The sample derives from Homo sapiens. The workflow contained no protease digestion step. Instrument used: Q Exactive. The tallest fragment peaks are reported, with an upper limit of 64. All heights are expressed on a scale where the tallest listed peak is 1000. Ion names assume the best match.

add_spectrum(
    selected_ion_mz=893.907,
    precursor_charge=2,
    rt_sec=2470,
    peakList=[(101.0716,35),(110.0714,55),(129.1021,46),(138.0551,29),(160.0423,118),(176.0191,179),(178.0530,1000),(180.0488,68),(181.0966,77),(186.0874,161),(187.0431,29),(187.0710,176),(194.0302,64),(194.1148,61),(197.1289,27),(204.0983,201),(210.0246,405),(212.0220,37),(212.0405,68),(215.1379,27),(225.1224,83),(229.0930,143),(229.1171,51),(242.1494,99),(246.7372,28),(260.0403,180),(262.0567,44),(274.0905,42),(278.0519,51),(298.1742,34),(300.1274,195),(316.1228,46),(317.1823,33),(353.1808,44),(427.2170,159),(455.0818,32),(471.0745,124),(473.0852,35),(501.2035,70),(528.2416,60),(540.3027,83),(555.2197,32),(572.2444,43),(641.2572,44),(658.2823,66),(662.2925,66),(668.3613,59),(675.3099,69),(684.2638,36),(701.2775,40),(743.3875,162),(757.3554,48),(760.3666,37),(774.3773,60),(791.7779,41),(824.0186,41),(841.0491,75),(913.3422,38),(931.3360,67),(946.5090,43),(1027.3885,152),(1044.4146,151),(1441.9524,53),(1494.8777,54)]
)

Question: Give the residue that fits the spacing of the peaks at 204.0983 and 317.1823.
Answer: The spacing comes out at 113.0840. That corresponds to leucine or isoleucine (L/I), residue mass 113.0841.

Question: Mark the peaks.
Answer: 204.10 y2 +QG | 317.18 y3 +L | 743.39 y7 | 229.09 b2 +NN | 316.12 b3 +S | 501.20 b5 +NA | 572.24 b6 +A | 701.28 b7 +E | 931.34 b9 +DD | 1044.41 b10 +L | 186.09 y2-H2O | 187.07 y2-NH3 | 555.22 b6-NH3 | 684.26 b7-NH3 | 913.34 b9-H2O | 1027.39 b10-NH3 | 298.17 PTV internal | 427.22 DLPT internal | 540.30 PTVEL internal | 668.36 PTVELQ internal | 101.07 imm. Q

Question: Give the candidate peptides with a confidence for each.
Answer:
* NNSNAAEDDLPTVELQG (near certain, 99%)

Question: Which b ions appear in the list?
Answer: b2, b3, b5, b6, b7, b9 and b10.

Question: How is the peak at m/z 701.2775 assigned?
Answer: m/z: 701.2775 | Ion: b7 | Description: the first 7 residues (NNSNAAE), charge 1+